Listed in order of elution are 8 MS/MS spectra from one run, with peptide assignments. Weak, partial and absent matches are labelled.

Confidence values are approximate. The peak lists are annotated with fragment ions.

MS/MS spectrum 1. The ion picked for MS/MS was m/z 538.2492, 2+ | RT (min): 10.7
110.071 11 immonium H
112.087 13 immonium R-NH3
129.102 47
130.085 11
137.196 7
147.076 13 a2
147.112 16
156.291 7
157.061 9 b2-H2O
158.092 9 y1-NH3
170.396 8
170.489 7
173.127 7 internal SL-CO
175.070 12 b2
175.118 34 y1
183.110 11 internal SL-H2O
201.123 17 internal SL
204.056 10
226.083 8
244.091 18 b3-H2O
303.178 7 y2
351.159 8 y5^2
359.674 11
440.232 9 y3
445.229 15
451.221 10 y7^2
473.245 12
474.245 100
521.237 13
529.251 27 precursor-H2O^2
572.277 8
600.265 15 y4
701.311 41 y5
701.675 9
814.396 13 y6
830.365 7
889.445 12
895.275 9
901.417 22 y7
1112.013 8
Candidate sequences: {"SSSLTC[+57.0215]HQR": "99%"}

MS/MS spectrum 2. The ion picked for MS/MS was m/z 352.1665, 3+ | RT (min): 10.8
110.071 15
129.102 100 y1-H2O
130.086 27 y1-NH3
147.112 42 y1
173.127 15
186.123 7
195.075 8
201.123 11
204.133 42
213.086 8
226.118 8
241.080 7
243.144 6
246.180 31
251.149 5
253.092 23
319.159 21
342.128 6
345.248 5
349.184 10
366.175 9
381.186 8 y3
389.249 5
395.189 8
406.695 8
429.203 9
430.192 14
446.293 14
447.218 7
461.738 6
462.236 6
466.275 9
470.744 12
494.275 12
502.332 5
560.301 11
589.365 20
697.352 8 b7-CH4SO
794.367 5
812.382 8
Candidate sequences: {"GM[+15.9949]IDQISM[+15.9949]K": "90%"}

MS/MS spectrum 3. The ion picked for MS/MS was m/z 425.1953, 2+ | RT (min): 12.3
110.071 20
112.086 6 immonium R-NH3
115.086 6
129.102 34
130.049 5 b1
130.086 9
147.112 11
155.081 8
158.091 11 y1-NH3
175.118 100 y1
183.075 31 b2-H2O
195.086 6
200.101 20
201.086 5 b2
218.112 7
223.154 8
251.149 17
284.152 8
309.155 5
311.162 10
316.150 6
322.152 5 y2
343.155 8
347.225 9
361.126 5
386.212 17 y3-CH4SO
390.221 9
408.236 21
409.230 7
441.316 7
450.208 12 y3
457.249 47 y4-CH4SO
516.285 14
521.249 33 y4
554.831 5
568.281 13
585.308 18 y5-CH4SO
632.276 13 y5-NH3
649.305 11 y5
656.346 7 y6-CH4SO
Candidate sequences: {"[+42.0106]-SAQAQM[+15.9949]R": "99%"}

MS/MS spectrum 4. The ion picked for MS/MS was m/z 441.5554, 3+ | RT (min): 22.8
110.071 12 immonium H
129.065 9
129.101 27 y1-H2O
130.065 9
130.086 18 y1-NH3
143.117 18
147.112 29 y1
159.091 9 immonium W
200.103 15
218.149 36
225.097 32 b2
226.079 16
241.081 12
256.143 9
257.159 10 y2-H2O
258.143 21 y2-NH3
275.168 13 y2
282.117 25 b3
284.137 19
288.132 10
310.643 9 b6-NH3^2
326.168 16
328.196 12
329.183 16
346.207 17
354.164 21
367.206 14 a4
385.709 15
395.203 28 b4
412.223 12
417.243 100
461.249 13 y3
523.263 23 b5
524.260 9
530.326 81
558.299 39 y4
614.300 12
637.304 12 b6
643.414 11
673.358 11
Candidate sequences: {"SHGLQNQPWQK": "99%"}

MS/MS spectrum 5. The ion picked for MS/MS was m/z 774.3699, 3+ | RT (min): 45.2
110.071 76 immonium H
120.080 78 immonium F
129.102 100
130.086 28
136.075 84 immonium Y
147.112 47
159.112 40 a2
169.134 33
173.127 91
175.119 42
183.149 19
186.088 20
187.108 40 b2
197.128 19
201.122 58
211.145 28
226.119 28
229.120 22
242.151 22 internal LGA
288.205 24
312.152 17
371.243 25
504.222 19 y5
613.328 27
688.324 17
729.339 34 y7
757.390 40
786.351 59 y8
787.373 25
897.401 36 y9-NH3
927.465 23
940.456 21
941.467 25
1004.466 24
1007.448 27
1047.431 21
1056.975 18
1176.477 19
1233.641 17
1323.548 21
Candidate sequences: {"SVLYGNLGAASC[+57.0215]TLQGPQFGSHG": "60%"}

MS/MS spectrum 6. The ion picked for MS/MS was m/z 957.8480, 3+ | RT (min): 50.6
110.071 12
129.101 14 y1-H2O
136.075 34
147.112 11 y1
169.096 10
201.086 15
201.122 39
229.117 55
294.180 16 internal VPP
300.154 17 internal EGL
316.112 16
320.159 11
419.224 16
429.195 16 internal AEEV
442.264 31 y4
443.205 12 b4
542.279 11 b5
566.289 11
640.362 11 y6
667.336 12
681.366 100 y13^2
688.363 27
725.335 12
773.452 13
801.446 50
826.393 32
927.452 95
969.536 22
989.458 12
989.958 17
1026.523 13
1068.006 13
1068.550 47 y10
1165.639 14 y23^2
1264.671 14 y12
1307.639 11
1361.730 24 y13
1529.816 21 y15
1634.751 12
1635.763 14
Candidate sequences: {"LAEEVPPPPEGLIPAPPVPETTPTPPTK": "90%"}

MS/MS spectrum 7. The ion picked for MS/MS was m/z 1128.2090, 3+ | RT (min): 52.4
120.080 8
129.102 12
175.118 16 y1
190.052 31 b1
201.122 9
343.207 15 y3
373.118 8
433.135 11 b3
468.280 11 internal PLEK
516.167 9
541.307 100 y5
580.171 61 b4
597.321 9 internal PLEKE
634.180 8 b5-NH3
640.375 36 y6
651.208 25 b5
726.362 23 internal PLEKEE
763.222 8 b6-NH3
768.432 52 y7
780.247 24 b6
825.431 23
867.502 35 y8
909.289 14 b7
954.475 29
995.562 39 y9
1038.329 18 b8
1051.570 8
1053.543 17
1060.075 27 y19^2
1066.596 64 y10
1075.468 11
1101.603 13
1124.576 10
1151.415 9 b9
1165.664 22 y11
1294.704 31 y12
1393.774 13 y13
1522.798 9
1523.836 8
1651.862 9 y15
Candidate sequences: {"[+42.0106]-M[+15.9949]ENM[+15.9949]AEEELLPLEKEEVEVAQVQVPTPAR": "99%"}

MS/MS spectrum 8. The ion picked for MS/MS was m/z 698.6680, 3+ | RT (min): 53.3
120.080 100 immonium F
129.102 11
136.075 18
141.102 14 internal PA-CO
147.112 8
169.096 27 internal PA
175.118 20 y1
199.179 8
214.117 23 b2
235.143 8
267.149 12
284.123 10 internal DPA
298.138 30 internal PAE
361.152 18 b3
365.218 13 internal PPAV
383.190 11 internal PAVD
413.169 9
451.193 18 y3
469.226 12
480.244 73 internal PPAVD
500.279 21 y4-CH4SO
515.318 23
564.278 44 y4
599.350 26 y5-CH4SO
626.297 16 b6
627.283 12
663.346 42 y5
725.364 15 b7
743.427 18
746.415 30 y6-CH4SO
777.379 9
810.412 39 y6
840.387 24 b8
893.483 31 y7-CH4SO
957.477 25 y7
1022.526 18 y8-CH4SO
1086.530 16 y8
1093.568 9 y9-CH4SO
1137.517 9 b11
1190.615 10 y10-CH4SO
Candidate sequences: {"VNM[+15.9949]PPAVDPAEFFVLM[+15.9949]ER": "99%"}

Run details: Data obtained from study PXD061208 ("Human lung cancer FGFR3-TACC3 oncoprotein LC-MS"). The sample analysed here came from Homo sapiens. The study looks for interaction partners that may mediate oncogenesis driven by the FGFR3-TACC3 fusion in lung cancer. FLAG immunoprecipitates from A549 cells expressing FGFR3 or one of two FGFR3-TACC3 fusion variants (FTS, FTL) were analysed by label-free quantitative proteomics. Sample conditions: strain: A549; material: cell lysate immunoprecipitate; genotype: FGFR3 overexpression; extract: anti-FLAG immunoprecipitation. Proteins were cut into peptides with trypsin. Instrument: Orbitrap Exploris 480; fragmentation: HCD.